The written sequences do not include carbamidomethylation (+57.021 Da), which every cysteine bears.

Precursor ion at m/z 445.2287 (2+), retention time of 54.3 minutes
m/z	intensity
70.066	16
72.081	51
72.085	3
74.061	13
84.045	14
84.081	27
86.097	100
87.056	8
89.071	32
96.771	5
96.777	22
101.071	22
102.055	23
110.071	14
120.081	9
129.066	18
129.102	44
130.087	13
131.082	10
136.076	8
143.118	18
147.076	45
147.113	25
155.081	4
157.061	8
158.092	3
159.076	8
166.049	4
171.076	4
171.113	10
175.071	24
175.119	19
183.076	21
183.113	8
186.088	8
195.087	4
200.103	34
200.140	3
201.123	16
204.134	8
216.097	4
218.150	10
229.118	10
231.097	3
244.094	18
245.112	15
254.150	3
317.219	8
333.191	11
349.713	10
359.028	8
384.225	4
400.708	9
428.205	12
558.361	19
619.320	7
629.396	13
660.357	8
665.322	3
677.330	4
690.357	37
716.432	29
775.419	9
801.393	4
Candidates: {"AQANATWK": "95%"}
Modified residues: none; Elemental formula: C39H60N12O12; Calculated mass: 888.4454 Da; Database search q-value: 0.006; Neutral mass: 888.443 Da; Order not fixed by the main ion series: A1-Q2, N4-T6
Peaks accounted for:
147.113  y1+
333.191  y2+
619.320  y5+
690.357  y6+
200.103  b2+
129.102  y1-H2O+
130.087  y1-NH3+
801.393  y7-NH3+
400.708  y7-H2O++
183.076  b2-NH3+
74.061  T immonium
84.045  Q-NH3 immonium
84.081  K-NH3 immonium
87.056  N immonium
101.071  Q immonium
Looks chimeric with: SSSAIQVAK/2 at m/z 445.75, with b2+ 175.071, y2+ 218.150, y3+ 317.219, y5+ 558.361, y6+ 629.396, y7+ 716.432

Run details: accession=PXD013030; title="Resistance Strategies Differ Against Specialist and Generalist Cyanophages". Conditions of this sample: organism: Synechococcus; treatment: cyanophage infection. Protein digestion was performed with trypsin. Acquired on Q Exactive with HCD.